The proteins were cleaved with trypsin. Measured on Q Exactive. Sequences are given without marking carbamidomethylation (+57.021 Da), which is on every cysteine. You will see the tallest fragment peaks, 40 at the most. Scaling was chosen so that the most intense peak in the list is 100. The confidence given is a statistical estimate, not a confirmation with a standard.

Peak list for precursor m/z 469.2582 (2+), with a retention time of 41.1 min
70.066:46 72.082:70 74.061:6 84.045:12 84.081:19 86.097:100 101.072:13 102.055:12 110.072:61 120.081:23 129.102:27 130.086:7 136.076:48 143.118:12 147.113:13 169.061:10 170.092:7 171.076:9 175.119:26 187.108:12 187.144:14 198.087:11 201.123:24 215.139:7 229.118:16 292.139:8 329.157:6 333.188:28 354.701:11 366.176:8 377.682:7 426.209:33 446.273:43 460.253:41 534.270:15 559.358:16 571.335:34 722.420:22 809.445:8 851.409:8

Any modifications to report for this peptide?
No, none to report.

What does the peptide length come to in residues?
Peptide length = 8 residues.

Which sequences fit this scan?
1) QSYLLASR, 99%

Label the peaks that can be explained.
y1: 175.119
y3: 333.188
y4: 446.273
y5: 559.358
y6: 722.420
y7: 809.445
b2-H2O: 198.087
a1: 101.072
precursor-H2O++: 460.253
immonium Q-NH3: 84.045
immonium L/I: 86.097
immonium Y: 136.076

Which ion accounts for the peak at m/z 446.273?
The identity of the m/z 446.273 peak is y4: the last 4 residues (LASR), charge 1+.

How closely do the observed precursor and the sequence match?
That is an error of -1.1 ppm, since the calculated m/z is 469.2587.

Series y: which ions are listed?
y1, y3, y4, y5, y6 and y7.